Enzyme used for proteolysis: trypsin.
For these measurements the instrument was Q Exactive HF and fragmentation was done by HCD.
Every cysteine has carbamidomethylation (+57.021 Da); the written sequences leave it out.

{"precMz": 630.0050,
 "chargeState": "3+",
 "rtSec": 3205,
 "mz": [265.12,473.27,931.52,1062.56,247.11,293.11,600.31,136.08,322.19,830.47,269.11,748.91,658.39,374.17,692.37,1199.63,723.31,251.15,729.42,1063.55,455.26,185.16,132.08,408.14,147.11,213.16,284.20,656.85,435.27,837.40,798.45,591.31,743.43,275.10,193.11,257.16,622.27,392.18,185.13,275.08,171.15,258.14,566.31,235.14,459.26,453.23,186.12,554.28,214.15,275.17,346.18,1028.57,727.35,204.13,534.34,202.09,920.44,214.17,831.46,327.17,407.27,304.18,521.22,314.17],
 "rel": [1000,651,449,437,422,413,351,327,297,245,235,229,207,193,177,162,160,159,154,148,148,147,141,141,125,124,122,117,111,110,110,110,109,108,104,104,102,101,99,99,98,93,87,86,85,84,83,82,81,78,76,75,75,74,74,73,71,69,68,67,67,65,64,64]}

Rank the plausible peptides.
EYVIALHMTTAGKPTQK (0.99)

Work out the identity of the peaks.
265.12 a2 | 473.27 y4 | 931.52 y9 | 1062.56 y10 | 293.11 b2 | 600.31 y11++ | 136.08 imm(Y) | 322.19 int(ALH) | 830.47 y8 | 269.11 int(HM) | 748.91 y14++ | 658.39 y6 | 374.17 b3-H2O | 692.37 y13++ | 1199.63 y11 | 251.15 int(LH) | 729.42 y7 | 455.26 y4-H2O | 185.16 int(VI-CO) | 147.11 y1 | 213.16 int(VI) | 284.20 int(VIA) | 656.85 y12++ | 435.27 int(IALH) | 798.45 y15++ | 591.31 y11-H2O++ | 275.10 b2-H2O | 257.16 y2-H2O | 392.18 b3 | 185.13 int(IA) | 258.14 y2-NH3 | 453.23 int(ALHM) | 186.12 int(GK) | 275.17 y2 | 327.17 int(PTQ)

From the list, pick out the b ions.
b2 and b3.

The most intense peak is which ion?
The ion a2 gives the peak at m/z 265.12; it corresponds to the first 2 residues (EY), charge 1+, minus CO.

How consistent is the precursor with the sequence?
The m/z calculates to 630.0047, so the error is +0.4 ppm.

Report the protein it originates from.
Recoverin (Rcvrn, P34057, Mus musculus), residues 85 to 101.